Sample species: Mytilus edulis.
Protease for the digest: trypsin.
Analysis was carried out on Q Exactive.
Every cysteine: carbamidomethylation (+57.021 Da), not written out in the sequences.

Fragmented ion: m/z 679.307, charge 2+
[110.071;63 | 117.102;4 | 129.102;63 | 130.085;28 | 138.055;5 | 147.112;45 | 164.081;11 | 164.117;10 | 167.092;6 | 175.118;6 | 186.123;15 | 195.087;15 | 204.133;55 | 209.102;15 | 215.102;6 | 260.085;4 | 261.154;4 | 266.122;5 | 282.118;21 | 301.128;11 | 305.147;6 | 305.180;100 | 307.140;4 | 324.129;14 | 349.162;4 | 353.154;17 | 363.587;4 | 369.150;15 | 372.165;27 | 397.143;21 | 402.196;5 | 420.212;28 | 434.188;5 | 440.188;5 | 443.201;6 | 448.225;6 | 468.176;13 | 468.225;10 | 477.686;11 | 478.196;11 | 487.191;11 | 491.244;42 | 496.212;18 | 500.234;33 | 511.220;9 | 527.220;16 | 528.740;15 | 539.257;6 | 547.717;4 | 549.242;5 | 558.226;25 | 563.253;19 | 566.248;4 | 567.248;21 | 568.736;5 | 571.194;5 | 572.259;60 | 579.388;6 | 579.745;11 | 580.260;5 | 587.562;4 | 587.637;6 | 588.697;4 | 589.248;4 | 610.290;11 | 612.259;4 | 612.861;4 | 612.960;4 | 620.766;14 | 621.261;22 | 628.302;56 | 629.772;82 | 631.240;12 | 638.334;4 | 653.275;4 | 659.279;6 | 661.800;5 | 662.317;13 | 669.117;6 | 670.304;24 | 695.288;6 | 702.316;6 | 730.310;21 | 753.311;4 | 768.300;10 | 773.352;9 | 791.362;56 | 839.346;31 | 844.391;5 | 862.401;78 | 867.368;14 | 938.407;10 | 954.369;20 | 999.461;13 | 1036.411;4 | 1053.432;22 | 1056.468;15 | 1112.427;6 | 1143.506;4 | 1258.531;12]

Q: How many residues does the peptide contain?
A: Length: 13 residues.

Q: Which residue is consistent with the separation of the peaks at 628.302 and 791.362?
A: Observed difference: 163.060. Matching residue: tyrosine (Y). Residue mass: 163.063.

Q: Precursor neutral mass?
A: By the relation M = (m/z − 1.00728) × 2, M is 1356.599 Da.

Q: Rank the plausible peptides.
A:
1. VN[Deamidated]SGHAYHADTGK, 99%

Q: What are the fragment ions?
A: y3 at 305.180, y12^2 at 629.772, y8 at 862.401, y1-18 at 129.102, Imm-H at 110.071, y11^2 at 572.259, y6 at 628.302, y7 at 791.362, y2 at 204.133, y1 at 147.112, y5 at 491.244, y9^2 at 500.234, y1-17 at 130.085, int HAY at 372.165, p-18^2 at 670.304, y12-17^2 at 621.261, b10 at 1053.432, int SGH at 282.118, int N[Deamidated]SGH at 397.143, b6 at 567.248, b7 at 730.310, y11-18^2 at 563.253, b5 at 496.212, int SGHA at 353.154, b10^2 at 527.220, y2-18 at 186.123, int GH at 195.087, y10^2 at 528.740, int HA at 209.102, b8 at 867.368, int HAD at 324.129, y12-18^2 at 620.766, y9 at 999.461, y12 at 1258.531, y6-18 at 610.290, int YHAD at 487.191, int YH at 301.128, b9 at 938.407, y7-18 at 773.352, int AYHA at 443.201, b2 at 215.102, int GH-28 at 167.092, a6 at 539.257, a7 at 702.316, y4-18 at 402.196, int GHA at 266.122, b6-18 at 549.242, y8-18 at 844.391, b11-18^2 at 568.736, b8^2 at 434.188, y11 at 1143.506, int N[Deamidated]SG at 260.085, b10-17 at 1036.411

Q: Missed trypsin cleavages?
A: No, none.

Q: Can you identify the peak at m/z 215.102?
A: The peak at m/z 215.102 belongs to b2, i.e. the first 2 residues (VN), charge 1+.